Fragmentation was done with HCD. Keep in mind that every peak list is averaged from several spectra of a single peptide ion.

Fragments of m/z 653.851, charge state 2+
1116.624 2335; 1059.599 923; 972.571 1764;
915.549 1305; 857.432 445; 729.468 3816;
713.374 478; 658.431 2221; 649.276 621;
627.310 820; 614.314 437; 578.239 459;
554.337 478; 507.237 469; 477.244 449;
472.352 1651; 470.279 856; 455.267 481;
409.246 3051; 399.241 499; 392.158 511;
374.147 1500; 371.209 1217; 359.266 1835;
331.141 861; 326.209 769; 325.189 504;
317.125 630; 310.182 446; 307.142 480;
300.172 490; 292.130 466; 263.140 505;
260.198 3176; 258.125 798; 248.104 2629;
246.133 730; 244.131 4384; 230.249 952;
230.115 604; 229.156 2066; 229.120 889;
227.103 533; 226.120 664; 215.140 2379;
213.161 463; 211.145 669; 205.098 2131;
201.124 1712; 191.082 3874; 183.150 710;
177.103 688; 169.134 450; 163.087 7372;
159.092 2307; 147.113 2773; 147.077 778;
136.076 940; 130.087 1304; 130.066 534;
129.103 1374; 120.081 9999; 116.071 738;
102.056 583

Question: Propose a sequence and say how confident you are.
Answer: (+43.01)-FGSGWAWLVLK
Confidence: secure, 99%

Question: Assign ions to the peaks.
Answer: 147.113 y1 | 260.198 y2 | 359.266 y3 | 472.352 y4 | 658.431 y5 | 729.468 y6 | 915.549 y7 | 972.571 y8 | 1059.599 y9 | 1116.624 y10 | 191.082 b1 | 248.104 b2 | 392.158 b4 | 578.239 b5 | 649.276 b6 | 129.103 y1-H2O | 130.087 y1-NH3 | 317.125 b3-H2O | 374.147 b4-H2O | 163.087 a1 | 307.142 a3 | 213.161 internal LV | 258.125 internal WA | 300.172 internal WL | 331.141 internal SGW | 371.209 internal AWL | 399.241 internal WLV | 470.279 internal AWLV | 120.081 immonium F | 159.092 immonium W

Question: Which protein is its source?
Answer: Superoxide dismutase [Mn] (sodA, P00448), residues 125 to 135.

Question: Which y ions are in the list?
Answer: y1, y2, y3, y4, y5, y6, y7, y8, y9 and y10.

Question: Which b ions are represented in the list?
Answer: b1, b2, b4, b5 and b6.